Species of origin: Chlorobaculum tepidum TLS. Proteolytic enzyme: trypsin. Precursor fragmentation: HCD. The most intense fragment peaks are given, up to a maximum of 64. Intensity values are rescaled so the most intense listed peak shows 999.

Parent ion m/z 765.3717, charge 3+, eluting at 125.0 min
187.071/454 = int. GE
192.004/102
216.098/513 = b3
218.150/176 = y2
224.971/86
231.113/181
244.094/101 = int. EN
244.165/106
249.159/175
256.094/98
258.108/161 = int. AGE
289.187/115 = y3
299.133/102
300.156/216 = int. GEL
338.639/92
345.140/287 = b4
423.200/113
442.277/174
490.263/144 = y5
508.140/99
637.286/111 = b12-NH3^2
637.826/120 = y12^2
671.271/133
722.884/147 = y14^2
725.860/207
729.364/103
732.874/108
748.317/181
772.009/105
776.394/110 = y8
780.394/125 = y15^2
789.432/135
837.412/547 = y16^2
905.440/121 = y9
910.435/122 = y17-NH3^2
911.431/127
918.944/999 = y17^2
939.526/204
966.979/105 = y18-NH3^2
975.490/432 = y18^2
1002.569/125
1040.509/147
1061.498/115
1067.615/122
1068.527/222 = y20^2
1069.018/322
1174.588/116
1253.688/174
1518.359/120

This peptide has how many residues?
Peptide length = 22 residues.

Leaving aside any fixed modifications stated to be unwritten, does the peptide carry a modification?
The answer is no.

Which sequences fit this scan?
SAGELYNDAVRNVENATSNAAK - confident, 99%

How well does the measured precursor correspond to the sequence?
theoretical_mz=765.3718; error=-0.1 ppm.

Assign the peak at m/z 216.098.
The ion observed at m/z 216.098 is b3. It represents the first 3 residues (SAG), charge 1+.

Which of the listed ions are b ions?
b3 and b4.

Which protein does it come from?
Chlorosome protein C (csmC, Q46367), residues 91 to 112.